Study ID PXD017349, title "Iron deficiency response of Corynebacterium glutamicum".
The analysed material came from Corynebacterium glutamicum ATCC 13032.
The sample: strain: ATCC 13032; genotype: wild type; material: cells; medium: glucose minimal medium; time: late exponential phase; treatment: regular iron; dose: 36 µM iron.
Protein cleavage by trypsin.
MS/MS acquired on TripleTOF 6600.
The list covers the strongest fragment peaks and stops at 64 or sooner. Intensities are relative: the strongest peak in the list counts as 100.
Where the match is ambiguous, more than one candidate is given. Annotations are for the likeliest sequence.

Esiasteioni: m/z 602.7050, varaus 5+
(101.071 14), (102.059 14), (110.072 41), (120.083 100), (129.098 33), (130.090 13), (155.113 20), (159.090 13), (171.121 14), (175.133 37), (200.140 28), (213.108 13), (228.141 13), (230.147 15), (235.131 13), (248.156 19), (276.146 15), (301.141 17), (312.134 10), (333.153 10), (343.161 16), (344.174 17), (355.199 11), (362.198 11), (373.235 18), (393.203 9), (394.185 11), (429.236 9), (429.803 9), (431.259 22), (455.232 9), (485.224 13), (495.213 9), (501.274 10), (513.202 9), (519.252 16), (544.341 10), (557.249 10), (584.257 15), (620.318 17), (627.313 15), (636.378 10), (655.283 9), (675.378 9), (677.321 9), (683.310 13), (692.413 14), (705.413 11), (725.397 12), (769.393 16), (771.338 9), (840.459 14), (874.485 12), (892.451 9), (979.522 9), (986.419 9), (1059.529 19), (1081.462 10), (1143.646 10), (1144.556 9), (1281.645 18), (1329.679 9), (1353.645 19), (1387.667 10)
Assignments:
- imm. Q, 101.071
- imm. H, 110.072
- imm. F, 120.083
- y_2-H2O, 230.147
- y_2, 248.156
- GFQ internal, 333.153
- HPDY internal, 513.202
- b_4, 519.252
- y_5, 636.378
- PDYHAV internal, 683.310
- b_6, 769.393
- y_7, 840.459
- b_9, 1144.556
Interpretation: M(+15.99)KKDIHPDYHAVVFQDAGTGFQFLTK
Conf.: 0.60
Measured neutral mass: 3008.489 Da